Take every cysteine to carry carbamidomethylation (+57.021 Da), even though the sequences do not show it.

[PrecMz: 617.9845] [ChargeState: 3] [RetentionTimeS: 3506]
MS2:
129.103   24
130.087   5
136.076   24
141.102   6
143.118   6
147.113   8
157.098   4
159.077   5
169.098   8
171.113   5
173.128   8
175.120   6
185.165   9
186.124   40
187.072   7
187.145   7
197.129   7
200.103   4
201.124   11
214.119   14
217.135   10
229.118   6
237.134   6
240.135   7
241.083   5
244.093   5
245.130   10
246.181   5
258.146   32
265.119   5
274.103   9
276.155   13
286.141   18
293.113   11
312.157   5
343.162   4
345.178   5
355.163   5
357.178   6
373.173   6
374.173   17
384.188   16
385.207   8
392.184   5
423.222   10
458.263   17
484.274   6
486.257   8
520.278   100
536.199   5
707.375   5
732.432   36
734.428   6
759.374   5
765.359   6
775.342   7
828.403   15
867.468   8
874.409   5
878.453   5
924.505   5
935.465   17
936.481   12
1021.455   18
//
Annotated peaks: 147.113 -> y1+, 276.155 -> y2+, 423.222 -> y3+, 520.278 -> y4+, 732.432 -> y6+, 201.124 -> b2+, 486.257 -> b5+, 1021.455 -> b9+, 129.103 -> y1-H2O+, 130.087 -> y1-NH3+, 258.146 -> y2-H2O+, 312.157 -> b3-H2O+, 173.128 -> a2+, 458.263 -> a5+, 274.103 -> int SEG, 286.141 -> int EGV, 343.162 -> int ENV, 373.173 -> int SEGV, 374.173 -> int PFE, 392.184 -> int VYE, 536.199 -> int YEEN, 136.076 -> Imm-Y
Candidate sequences:
  ISEGVYEENVIVPFEK: confident
Modified residues: none; Formula: C85H130N18O28; Theoretical neutral mass: 1850.9302 Da; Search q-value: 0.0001; Residues the ladder does not order: I1-S2, E3-V5, Y6-N9, I11-V12

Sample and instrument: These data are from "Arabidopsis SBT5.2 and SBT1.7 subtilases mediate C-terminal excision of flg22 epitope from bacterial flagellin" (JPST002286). Experimental condition: organism: Arabidopsis thaliana; strain: Columbia; material: submerged culture medium; genotype: wild type; medium: B5 liquid medium with 1% sucrose; extract: Lys-C/trypsin digest. Digestion: trypsin. Fragment spectra were generated by HCD and measured on Q Exactive.